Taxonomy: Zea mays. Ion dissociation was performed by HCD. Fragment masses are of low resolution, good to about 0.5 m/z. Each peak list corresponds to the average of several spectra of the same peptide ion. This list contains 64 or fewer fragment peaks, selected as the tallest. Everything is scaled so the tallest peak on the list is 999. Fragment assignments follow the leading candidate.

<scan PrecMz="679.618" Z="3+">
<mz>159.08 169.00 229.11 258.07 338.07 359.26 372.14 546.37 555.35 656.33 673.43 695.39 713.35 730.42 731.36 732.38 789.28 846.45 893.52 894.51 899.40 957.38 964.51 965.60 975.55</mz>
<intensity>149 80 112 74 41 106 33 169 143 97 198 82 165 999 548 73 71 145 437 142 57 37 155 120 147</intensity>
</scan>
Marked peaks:
- y_3 +LAR, 359.26
- y_6 +QEG, 673.43
- y_7 +G, 730.42
- y_8 +Y, 893.52
- y_9 +A, 964.51
- y_2-17, 229.11
- y_6-17, 656.33
- y_7-17, 713.35
- b_7-98, 789.28
- b_8-98, 846.45
- W immonium, 159.08
- y_7+i, 731.36
- y_8+i, 894.51
- y_9+i, 965.60
Suggested sequence: FSWS[Phospho]PDSGEAYGQEGLAR [65%]; alternatively FS[Phospho]WSPDSGEAYGQEGLAR [15%]; alternatively FSWSPDS[Phospho]GEAYGQEGLAR [10%]